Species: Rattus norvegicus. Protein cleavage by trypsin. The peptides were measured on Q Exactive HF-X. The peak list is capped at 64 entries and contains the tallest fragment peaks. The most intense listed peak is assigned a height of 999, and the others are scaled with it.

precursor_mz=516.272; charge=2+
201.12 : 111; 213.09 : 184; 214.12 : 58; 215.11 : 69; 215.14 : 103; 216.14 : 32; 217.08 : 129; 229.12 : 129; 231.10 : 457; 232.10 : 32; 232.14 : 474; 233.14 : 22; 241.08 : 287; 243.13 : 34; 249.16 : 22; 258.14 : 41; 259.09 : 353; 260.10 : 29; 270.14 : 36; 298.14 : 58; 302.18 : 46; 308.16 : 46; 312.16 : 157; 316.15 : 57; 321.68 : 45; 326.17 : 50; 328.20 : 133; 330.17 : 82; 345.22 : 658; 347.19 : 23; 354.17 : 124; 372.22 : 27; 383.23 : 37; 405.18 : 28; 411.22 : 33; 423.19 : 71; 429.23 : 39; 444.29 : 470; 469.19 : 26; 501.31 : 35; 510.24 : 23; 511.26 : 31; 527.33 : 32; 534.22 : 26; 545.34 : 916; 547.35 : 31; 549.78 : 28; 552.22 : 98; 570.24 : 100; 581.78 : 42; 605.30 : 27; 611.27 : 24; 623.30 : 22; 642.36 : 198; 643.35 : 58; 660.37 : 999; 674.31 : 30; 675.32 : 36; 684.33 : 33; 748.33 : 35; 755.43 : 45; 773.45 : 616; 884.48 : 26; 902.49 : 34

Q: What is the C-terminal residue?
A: Arginine [R].

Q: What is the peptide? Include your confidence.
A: EELDTVIGR
Conf.: confident, 99%

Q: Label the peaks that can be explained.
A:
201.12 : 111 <unknown>; 213.09 : 184 <unknown>; 214.12 : 58 <unknown>; 215.11 : 69 <y2-NH3>; 215.14 : 103 <unknown>; 216.14 : 32 <unknown>; 217.08 : 129 <int. DT>; 229.12 : 129 <unknown>; 231.10 : 457 <a2>; 232.10 : 32 <unknown>; 232.14 : 474 <y2>; 233.14 : 22 <unknown>; 241.08 : 287 <b2-H2O>; 243.13 : 34 <unknown>; 249.16 : 22 <unknown>; 258.14 : 41 <unknown>; 259.09 : 353 <b2>; 260.10 : 29 <unknown>; 270.14 : 36 <unknown>; 298.14 : 58 <int. DTV-H2O>; 302.18 : 46 <unknown>; 308.16 : 46 <unknown>; 312.16 : 157 <unknown>; 316.15 : 57 <int. DTV>; 321.68 : 45 <y6-H2O++>; 326.17 : 50 <unknown>; 328.20 : 133 <y3-NH3>; 330.17 : 82 <unknown>; 345.22 : 658 <y3>; 347.19 : 23 <unknown>; 354.17 : 124 <b3-H2O>; 372.22 : 27 <unknown>; 383.23 : 37 <unknown>; 405.18 : 28 <unknown>; 411.22 : 33 <unknown>; 423.19 : 71 <unknown>; 429.23 : 39 <int. LDTV>; 444.29 : 470 <y4>; 469.19 : 26 <b4-H2O>; 501.31 : 35 <unknown>; 510.24 : 23 <unknown>; 511.26 : 31 <unknown>; 527.33 : 32 <y5-H2O>; 534.22 : 26 <unknown>; 545.34 : 916 <y5>; 547.35 : 31 <unknown>; 549.78 : 28 <unknown>; 552.22 : 98 <unknown>; 570.24 : 100 <b5-H2O>; 581.78 : 42 <unknown>; 605.30 : 27 <unknown>; 611.27 : 24 <unknown>; 623.30 : 22 <unknown>; 642.36 : 198 <y6-H2O>; 643.35 : 58 <y6-NH3>; 660.37 : 999 <y6>; 674.31 : 30 <unknown>; 675.32 : 36 <unknown>; 684.33 : 33 <unknown>; 748.33 : 35 <unknown>; 755.43 : 45 <y7-H2O>; 773.45 : 616 <y7>; 884.48 : 26 <y8-H2O>; 902.49 : 34 <y8>